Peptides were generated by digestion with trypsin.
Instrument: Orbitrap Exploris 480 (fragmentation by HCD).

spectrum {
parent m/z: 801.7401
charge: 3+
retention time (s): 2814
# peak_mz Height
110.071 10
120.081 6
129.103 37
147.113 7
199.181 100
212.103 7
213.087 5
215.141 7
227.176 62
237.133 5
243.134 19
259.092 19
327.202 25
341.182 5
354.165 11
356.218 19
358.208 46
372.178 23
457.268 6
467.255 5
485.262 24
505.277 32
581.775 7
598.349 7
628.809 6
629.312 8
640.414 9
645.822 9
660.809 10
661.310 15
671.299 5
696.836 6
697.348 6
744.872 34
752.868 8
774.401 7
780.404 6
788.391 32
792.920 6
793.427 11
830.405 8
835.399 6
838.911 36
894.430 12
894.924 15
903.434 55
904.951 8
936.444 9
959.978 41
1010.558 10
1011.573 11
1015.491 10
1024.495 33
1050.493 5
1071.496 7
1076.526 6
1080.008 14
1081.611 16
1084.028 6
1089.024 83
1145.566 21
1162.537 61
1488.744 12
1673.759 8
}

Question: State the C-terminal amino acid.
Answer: It is lysine (K).

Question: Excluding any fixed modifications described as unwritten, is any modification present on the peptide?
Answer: Nope.

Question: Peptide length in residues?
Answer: 21 amino acid residues.

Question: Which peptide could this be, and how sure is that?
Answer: LLEELETSPTKPETSQDFPNK
Match probability: 99%

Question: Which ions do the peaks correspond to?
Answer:
120.081 imm. F
129.103 y1-H2O
147.113 y1
199.181 a2
212.103 internal PN
215.141 internal LE-CO
227.176 b2
243.134 internal LE
259.092 internal EE
327.202 internal PTK
341.182 y3-NH3
354.165 internal LEE-H2O
356.218 b3
358.208 y3
372.178 internal LEE
457.268 a4
467.255 b4-H2O
485.262 b4
505.277 y4
581.775 y10(2+)
598.349 b5
645.822 y11(2+)
744.872 y13(2+)
788.391 y14(2+)
830.405 y15-NH3(2+)
835.399 y7
838.911 y15(2+)
894.430 y16-H2O(2+)
894.924 y16-NH3(2+)
903.434 y16(2+)
936.444 y8
959.978 y17(2+)
1015.491 y18-H2O(2+)
1024.495 y18(2+)
1080.008 y19-H2O(2+)
1089.024 y19(2+)
1145.566 y20(2+)
1162.537 y10
1488.744 y13

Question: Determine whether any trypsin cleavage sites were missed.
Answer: Count: 0.

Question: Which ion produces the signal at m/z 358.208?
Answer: The peak at m/z 358.208 comes from y3, that is, the last 3 residues (PNK), charge 1+.